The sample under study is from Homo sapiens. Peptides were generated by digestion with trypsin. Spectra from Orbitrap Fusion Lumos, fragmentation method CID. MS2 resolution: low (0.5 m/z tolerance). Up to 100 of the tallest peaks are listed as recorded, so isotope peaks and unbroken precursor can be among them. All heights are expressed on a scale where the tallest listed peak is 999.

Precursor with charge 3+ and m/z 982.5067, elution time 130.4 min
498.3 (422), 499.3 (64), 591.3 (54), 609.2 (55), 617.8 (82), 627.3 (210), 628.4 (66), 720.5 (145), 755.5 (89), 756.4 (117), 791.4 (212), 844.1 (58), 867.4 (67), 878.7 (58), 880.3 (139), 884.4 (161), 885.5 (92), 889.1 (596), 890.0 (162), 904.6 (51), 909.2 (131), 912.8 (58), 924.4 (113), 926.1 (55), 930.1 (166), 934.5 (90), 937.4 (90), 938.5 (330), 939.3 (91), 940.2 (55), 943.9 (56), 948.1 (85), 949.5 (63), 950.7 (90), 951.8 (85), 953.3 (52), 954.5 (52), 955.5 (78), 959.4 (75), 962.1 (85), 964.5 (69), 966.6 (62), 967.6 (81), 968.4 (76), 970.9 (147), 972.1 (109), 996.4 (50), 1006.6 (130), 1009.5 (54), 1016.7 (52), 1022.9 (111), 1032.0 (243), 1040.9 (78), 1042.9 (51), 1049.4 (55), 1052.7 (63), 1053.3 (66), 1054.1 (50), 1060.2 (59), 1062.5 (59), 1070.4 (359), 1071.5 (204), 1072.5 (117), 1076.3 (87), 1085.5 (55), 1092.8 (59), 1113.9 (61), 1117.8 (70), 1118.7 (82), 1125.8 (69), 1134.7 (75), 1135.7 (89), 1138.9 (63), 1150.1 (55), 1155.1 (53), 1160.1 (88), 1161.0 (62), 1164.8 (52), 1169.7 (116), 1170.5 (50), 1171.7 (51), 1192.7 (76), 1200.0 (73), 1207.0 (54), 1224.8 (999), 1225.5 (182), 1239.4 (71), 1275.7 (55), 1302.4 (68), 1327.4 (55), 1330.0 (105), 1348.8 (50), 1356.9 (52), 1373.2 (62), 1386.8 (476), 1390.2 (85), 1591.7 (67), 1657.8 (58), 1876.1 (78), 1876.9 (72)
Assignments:
- y_4, 498.3
- y_4 13C, 499.3
- b_3, 591.3
- b_9^2+, 617.8
- y_5, 627.3
- y_5 13C, 628.4
- y_6, 755.5
- b_5, 791.4
- y_7, 884.4
- y_7 13C, 885.5
- b_13^2+, 889.1
- b_14^2+, 938.5
- b_15^2+, 1032.0
- y_8, 1070.4
- y_8 13C, 1071.5
- b_8-18, 1085.5
- b_17^2+, 1160.1
- y_9, 1169.7
- y_9 13C, 1170.5
- b_18^2+, 1224.8
- b_20^2+, 1330.0
Plausible peptides:
* [+229.1629]-DFVEAPSQMLENWVWEQEPLLR: 90%
Molecular formula: C132[13C]4H202N31[15N]O39S
Calculated mass: 2944.4632 Da
Precursor mass error: +11.9 ppm
Explained intensity: 41%
Bonds covered: 10 of 21
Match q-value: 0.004
Species: Homo sapiens
Observed mass: 2944.498 Da
Residues the ladder does not order: D1-V3, E4-A5, P6-M9, L10-W13, P19-L20, L21-R22